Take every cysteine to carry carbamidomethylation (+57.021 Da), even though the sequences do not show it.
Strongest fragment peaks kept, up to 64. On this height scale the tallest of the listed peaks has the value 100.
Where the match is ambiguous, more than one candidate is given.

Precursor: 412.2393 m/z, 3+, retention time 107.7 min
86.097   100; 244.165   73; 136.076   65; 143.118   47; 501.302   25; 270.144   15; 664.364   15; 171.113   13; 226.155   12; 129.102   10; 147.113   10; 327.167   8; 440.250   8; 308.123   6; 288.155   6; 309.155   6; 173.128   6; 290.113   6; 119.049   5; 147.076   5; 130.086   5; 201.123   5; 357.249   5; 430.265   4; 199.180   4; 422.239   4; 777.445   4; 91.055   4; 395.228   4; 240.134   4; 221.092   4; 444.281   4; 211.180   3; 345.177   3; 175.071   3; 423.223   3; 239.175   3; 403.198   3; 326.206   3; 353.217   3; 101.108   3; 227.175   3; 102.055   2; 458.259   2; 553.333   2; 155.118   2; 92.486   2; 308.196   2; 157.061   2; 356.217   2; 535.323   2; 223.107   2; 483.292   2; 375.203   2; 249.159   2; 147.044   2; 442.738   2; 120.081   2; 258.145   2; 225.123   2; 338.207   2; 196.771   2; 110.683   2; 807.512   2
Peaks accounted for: 86.097 = L/I immonium, 244.165 = y2, 136.076 = Y immonium, 143.118 = a2, 501.302 = y5, 270.144 = int LSS-H2O, 664.364 = y6, 171.113 = b2, 226.155 = y2-H2O, 129.102 = y1-H2O, 147.113 = y1, 327.167 = b4-H2O, 440.250 = b5-H2O, 308.123 = int YGS, 288.155 = int LSS, 173.128 = int LS-CO, 290.113 = int YGS-H2O, 147.076 = int SS-CO, 130.086 = y1-NH3, 201.123 = int LS, 357.249 = y3, 430.265 = a5, 199.180 = int LL-CO, 777.445 = y7, 240.134 = b3-H2O, 221.092 = int YG, 444.281 = y4, 345.177 = b4, 175.071 = int SS, 101.108 = K immonium, 227.175 = int LL, 458.259 = b5, 553.333 = b6-H2O, 157.061 = int SS-H2O, 483.292 = y5-H2O, 258.145 = b3
Best hit: GLSSLLYGSIPK
Reliability: very high, 99%
Molecular formula: C57H95N13O17; Theoretical neutral mass: 1233.6969 Da; Precursor error: -0.7 ppm; Intensity explained: 87%; Cleavages seen: 10 of 11; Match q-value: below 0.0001; Residues whose order the peaks leave open: G1-L2

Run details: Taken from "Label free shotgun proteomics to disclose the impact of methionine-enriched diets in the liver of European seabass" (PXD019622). The sample derives from Dicentrarchus labrax. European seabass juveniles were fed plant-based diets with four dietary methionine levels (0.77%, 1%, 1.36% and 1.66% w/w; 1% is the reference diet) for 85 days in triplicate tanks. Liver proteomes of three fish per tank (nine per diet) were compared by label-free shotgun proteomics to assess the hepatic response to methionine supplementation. Experimental condition: material: liver; time: 85 days of feeding. Digested with trypsin. The measurements were made on Q Exactive.